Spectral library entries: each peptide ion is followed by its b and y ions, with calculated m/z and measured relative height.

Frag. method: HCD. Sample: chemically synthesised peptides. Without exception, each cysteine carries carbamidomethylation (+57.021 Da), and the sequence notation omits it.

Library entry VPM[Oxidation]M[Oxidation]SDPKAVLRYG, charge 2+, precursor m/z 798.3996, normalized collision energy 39
197.13[6] [b2]|239.10[2] [y2]|344.16[2] [b3]|395.20[5] [y3]|
403.75[2] [y7 2+]|452.27[15] [y8 2+]|495.23[1] [b9 2+]|508.29[8] [y4]|
553.30[1] [y10 2+]|607.36[9] [y5]|626.82[2] [y11 2+]|678.39[17] [y6]|
693.26[1] [b6]|700.34[1] [y12 2+]|748.87[2] [y13 2+]|806.49[4] [y7]|
903.54[100] [y8]|1018.57[5] [y9]|1105.60[9] [y10]|1252.64[2] [y11]

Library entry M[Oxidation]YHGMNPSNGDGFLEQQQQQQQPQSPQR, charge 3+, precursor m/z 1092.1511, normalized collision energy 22
175.12[4] [y1]|400.23[35] [y3]|487.26[20] [y4]|612.81[2] [y10 2+]|
676.84[2] [y11 2+]|712.37[100] [y6]|740.87[7] [y12 2+]|750.27[7] [b6]|
804.90[11] [y13 2+]|840.43[20] [y7]|869.42[4] [y14 2+]|897.86[3] [b16 2+]|
925.96[6] [y15 2+]|961.89[8] [b17 2+]|968.49[12] [y8]|1025.92[4] [b18 2+]|
1028.00[7] [y17 2+]|1048.40[3] [b9]|1089.95[12] [b19 2+]|1096.55[10] [y9]|
1114.03[4] [y19 2+]|1153.98[15] [b20 2+]|1218.01[17] [b21 2+]|1220.45[6] [b11]|
1224.61[6] [y10]|1263.09[10] [y22 2+]|1282.04[88] [b22 2+]|1352.67[4] [y11]|
1394.60[15] [b24 2+]|1424.54[4] [b13]|1438.11[22] [b25 2+]|1537.62[7] [b14]|
1550.67[3] [b27 2+]|1666.66[3] [b15]|1794.72[3] [b16]

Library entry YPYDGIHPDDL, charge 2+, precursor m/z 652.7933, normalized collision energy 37
132.10[10] [y1]|247.13[9] [y2]|261.12[44] [b2]|362.16[6] [y3]|
441.20[10] [y8 2+]|459.21[100] [y4]|539.21[2] [b4]|571.26[17] [y10 2+]|
596.27[51] [y5]|709.32[6] [b6]|766.37[31] [y7]|846.38[9] [b7]|
881.40[48] [y8]|1044.46[65] [y9]|1141.52[17] [y10]

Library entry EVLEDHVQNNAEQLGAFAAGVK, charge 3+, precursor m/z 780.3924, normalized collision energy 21
147.11[6] [y1]|229.12[6] [b2]|303.20[4] [y3]|374.24[5] [y4]|
445.28[4] [y5]|481.28[8] [y10 2+]|545.80[5] [y11 2+]|589.78[11] [b10 2+]|
592.35[15] [y6]|625.29[22] [b11 2+]|663.38[12] [y7]|689.82[25] [b12 2+]|
720.40[100] [y8]|753.84[44] [b13 2+]|759.39[6] [y15 2+]|810.39[36] [b14 2+]|
833.49[35] [y9]|838.90[7] [b15 2+]|874.42[6] [b16 2+]|950.46[8] [b8]|
961.55[29] [y10]|983.47[8] [b18 2+]|999.49[6] [y19 2+]|1056.03[9] [y20 2+]|
1064.50[7] [b9]|1090.59[17] [y11]|1178.54[5] [b10]|1249.58[8] [b11]|
1378.62[8] [b12]

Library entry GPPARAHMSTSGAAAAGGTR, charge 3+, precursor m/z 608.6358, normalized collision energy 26
155.08[18] [b2]|175.12[15] [y1]|344.19[8] [b7 2+]|390.21[30] [y4]|
409.71[37] [b8 2+]|409.71[37] [y10 2+]|453.22[39] [b9 2+]|461.25[30] [y5]|
503.75[32] [b10 2+]|503.75[32] [y12 2+]|532.28[40] [y6]|547.26[33] [b11 2+]|
569.27[5] [y13 2+]|575.77[21] [b12 2+]|603.32[56] [y7]|611.29[80] [b13 2+]|
646.81[57] [b14 2+]|674.36[22] [y8]|682.33[32] [b15 2+]|687.37[18] [b7]|
717.85[28] [b16 2+]|731.38[51] [y9]|818.41[49] [b8]|818.41[49] [y10]|
835.41[100] [y18 2+]|919.46[20] [y11]|1006.49[28] [b10]|1006.49[28] [y12]|
1137.53[6] [y13]

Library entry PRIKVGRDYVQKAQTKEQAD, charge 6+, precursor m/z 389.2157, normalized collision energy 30
134.04[100] [y1]|205.08[9] [y2]|248.17[20] [b4 2+]|254.16[45] [b2]|
297.71[13] [b5 2+]|308.19[20] [b8 3+]|362.55[18] [b9 3+]|382.86[7] [y10 3+]|
395.57[12] [b10 3+]|438.25[18] [b11 3+]|461.78[26] [b8 2+]|495.34[17] [b4]|
504.63[10] [b13 3+]|543.31[24] [b9 2+]|547.32[10] [b14 3+]|581.00[17] [b15 3+]|
592.85[45] [b10 2+]|623.70[10] [b16 3+]|656.88[50] [b11 2+]|720.93[11] [b12 2+]

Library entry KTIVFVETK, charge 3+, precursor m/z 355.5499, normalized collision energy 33
147.11[100] [y1]|230.15[36] [b2]|248.16[93] [y2]|343.23[28] [b3]|
377.20[20] [y3]|442.30[30] [b4]|476.27[55] [y4]|589.37[11] [b5]|
623.34[14] [y5]

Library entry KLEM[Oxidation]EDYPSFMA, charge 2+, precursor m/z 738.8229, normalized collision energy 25
221.10[88] [y2]|368.16[11] [y3]|371.23[3] [b3]|455.20[3] [y4]|
463.20[11] [b7 2+]|511.73[8] [b8 2+]|518.26[2] [b4]|552.25[48] [y5]|
555.24[16] [b9 2+]|628.78[18] [b10 2+]|647.31[4] [b5]|694.30[11] [b11 2+]|
715.31[7] [y6]|762.33[14] [b6]|925.40[88] [b7]|1022.45[2] [b8]|
1109.48[44] [b9]|1256.55[100] [b10]

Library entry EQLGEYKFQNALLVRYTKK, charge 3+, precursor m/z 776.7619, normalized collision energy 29
147.11[43] [y1]|258.11[88] [b2]|275.21[11] [y2]|371.19[10] [b3]|
546.35[10] [y9 2+]|654.81[10] [b11 2+]|740.94[24] [y12 2+]|767.90[18] [b13 2+]|
794.49[21] [y6]|804.98[22] [y13 2+]|886.51[45] [y14 2+]|907.57[23] [y7]|
951.04[17] [y15 2+]|979.55[87] [y16 2+]|1020.66[25] [y8]|1036.09[100] [y17 2+]|
1091.59[25] [b18 2+]|1205.74[11] [y10]

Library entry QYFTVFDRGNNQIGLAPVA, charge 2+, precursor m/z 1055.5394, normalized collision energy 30
189.12[9] [y2]|286.18[100] [y3]|292.13[14] [b2]|357.21[22] [y4]|
439.20[8] [b3]|540.25[3] [b4]|671.81[6] [b11 2+]|735.84[5] [b12 2+]|
786.38[2] [b6]|792.38[3] [b13 2+]|820.89[4] [b14 2+]|1057.51[2] [b8]|
1209.67[3] [y12]|1228.57[3] [b10]|1342.62[5] [b11]|1470.68[5] [b12]|
1471.77[11] [y14]|1583.76[5] [b13]|1640.78[3] [b14]|1671.88[3] [y16]|
1753.87[8] [b15]|1818.95[3] [y17]|1824.90[14] [b16]

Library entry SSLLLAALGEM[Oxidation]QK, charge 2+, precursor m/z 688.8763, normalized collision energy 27
147.11[3] [y1]|175.07[3] [b2]|275.17[3] [y2]|288.16[41] [b3]|
401.24[37] [b4]|422.21[11] [y3]|488.76[1] [y9 2+]|514.32[16] [b5]|
545.30[3] [y10 2+]|551.25[12] [y4]|585.36[13] [b6]|608.27[84] [y5]|
656.40[22] [b7]|721.35[43] [y6]|769.48[6] [b8]|792.39[67] [y7]|
826.50[1] [b9]|863.43[100] [y8]|976.51[64] [y9]|1089.60[18] [y10]|
1202.68[1] [y11]

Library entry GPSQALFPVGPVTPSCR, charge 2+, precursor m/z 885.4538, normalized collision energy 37
155.08[5] [b2]|175.12[3] [y1]|242.11[5] [b3]|335.15[1] [y2]|
370.17[5] [b4]|422.18[1] [y3]|441.21[3] [b5]|519.23[12] [y4]|
535.28[1] [y10 2+]|554.29[3] [b6]|608.81[1] [y11 2+]|620.28[5] [y5]|
665.35[1] [y12 2+]|701.36[1] [b7]|816.40[9] [y7]|873.42[17] [y8]|
972.49[6] [y9]|1051.56[4] [b11]|1069.55[100] [y10]|1216.61[32] [y11]|
1329.70[12] [y12]|1400.74[7] [y13]|1615.83[1] [y15]

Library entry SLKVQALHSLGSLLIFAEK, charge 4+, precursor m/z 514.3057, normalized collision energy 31
147.11[17] [y1]|201.12[10] [b2]|247.63[6] [y4 2+]|276.16[13] [y2]|
304.18[9] [y5 2+]|329.22[2] [b3]|347.19[34] [y3]|360.72[2] [y6 2+]|
407.90[2] [b12 3+]|428.29[6] [b4]|439.27[2] [b8 2+]|482.78[11] [b9 2+]|
483.29[6] [b14 3+]|494.26[100] [y4]|539.32[6] [b10 2+]|556.35[1] [b5]|
567.84[26] [b11 2+]|589.34[6] [y11 2+]|607.34[81] [y5]|611.35[56] [b12 2+]|
667.89[38] [b13 2+]|720.43[21] [y6]|724.44[19] [b14 2+]|740.47[2] [b7]|
780.98[2] [b15 2+]|877.53[4] [b8]|1134.66[2] [b11]